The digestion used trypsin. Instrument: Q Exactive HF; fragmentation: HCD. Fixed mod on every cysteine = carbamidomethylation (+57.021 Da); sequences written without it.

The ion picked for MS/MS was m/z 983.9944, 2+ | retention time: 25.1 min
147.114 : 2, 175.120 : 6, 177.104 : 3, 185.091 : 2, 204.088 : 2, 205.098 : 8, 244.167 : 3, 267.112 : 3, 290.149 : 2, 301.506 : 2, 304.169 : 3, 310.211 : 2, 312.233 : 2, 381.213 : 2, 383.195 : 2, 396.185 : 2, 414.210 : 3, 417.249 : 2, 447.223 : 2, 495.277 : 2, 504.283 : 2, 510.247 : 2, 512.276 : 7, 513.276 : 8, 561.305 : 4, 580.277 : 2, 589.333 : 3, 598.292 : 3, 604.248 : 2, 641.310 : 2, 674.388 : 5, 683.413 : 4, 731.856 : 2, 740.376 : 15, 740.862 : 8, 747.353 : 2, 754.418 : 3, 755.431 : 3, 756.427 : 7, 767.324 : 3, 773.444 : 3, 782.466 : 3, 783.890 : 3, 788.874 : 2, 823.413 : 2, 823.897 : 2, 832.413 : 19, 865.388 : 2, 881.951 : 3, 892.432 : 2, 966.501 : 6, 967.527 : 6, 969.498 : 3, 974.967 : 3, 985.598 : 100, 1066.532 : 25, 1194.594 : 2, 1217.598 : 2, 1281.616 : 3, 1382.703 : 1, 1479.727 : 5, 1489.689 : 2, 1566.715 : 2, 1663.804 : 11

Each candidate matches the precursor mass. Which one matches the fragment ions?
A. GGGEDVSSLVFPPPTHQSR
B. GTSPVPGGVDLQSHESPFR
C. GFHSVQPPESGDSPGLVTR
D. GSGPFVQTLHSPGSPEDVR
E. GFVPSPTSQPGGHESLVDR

Best fit: E

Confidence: 99%
Assignments: 1066.532: y10, 832.413: y16(2+), 740.376: y14(2+), 1663.804: y16, 205.098: b2, 175.120: y1, 1479.727: y14, 1281.616: y12, 304.169: b3, 974.967: prec-H2O(2+), 589.333: y5, 783.890: y15(2+), 177.104: a2, 969.498: y9, 881.951: y17(2+), 731.856: y14-NH3(2+), 381.213: VPSP internal, 1194.594: y11, 823.897: y16-NH3(2+), 823.413: y16-H2O(2+), 290.149: y2, 641.310: y12(2+), 383.195: PSPT internal